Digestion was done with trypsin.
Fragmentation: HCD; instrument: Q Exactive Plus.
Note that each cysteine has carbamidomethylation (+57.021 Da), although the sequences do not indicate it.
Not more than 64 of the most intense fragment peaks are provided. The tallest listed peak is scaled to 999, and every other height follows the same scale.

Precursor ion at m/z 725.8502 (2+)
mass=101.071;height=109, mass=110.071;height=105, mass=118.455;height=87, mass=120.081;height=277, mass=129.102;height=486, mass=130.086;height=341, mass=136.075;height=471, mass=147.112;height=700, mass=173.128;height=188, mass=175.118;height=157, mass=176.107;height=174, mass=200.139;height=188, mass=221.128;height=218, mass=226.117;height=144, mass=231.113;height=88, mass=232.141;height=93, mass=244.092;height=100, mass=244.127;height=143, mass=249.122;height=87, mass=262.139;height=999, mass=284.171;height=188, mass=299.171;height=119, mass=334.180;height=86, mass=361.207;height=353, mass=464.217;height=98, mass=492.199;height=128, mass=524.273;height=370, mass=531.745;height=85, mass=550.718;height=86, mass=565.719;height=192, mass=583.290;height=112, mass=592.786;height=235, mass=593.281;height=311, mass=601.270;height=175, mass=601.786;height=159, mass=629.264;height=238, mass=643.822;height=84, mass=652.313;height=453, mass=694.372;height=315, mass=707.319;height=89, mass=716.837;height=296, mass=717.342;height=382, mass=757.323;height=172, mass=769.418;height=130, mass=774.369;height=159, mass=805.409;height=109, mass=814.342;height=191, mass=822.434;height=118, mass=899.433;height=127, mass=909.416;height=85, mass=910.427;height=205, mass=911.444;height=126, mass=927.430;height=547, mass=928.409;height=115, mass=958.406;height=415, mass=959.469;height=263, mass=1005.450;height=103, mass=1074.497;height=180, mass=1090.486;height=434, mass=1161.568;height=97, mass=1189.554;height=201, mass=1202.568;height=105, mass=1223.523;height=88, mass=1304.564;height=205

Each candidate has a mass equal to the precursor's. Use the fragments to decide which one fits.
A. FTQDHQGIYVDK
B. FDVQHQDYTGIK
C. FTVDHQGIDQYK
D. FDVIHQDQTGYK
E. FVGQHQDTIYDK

Select A (FTQDHQGIYVDK).

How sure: 0.99
Peaks accounted for:
147.112: y1
262.139: y2
361.207: y3
524.273: y4
694.372: y6
822.434: y7
1202.568: y10
601.786: y10^2+
652.313: y11^2+
249.122: b2
629.264: b5
757.323: b6
814.342: b7
927.430: b8
464.217: b8^2+
1090.486: b9
1189.554: b10
129.102: y1-H2O
130.086: y1-NH3
244.127: y2-H2O
805.409: y7-NH3
592.786: y10-H2O^2+
593.281: y10-NH3^2+
231.113: b2-H2O
909.416: b8-H2O
221.128: a2
601.270: a5
899.433: a8
1161.568: a10
716.837: p-H2O^2+
717.342: p-NH3^2+
244.092: int(QD)
299.171: int(QGI)
101.071: immonium Q
110.071: immonium H
120.081: immonium F
136.075: immonium Y